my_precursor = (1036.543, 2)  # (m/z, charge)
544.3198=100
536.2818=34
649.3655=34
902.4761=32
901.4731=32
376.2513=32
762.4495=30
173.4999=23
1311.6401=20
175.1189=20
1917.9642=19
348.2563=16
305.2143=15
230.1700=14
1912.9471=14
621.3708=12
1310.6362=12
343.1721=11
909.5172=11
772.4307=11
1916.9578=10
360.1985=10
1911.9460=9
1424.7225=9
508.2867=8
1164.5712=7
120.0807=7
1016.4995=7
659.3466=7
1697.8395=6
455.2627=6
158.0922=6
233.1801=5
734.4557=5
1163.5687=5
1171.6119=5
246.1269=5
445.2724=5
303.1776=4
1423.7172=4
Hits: {"[+304.2071]-AC[+57.0215]LIFFDEIDAIGGAR": "confident"}
PTMs: a TMTpro tag on the N-terminus and carbamidomethylation on C2 | Chemical formula: C87[13C]7H147N21[15N]2O27S | Calculated mass: 2071.0733 Da | Intensity explained: 77% | Protein: 26S proteasome regulatory subunit 7 (Psmc2, Q63347) | Protein's organism: Rattus norvegicus
Fragment ions:
120.0807	imm. F
158.0922	y_1-NH3
175.1189	y_1
303.1776	y_3
305.2143	whole tag
343.1721	y_4-NH3
348.2563	a_1
360.1985	y_4
376.2513	b_1
508.2867	a_2
536.2818	b_2
544.3198	y_6
621.3708	a_3
649.3655	b_3
659.3466	y_7
734.4557	a_4
762.4495	b_4
772.4307	y_8
901.4731	y_9
902.4761	y_9 iso1
909.5172	b_5
1016.4995	y_10
1163.5687	y_11
1164.5712	y_11 iso1
1171.6119	b_7
1310.6362	y_12
1423.7172	y_13

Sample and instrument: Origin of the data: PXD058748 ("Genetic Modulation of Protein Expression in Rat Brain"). The biological material was derived from Rattus norvegicus. Recorded for this sample: material: whole brain. The peptides come from proteins digested with trypsin. Setup: Orbitrap Fusion, HCD.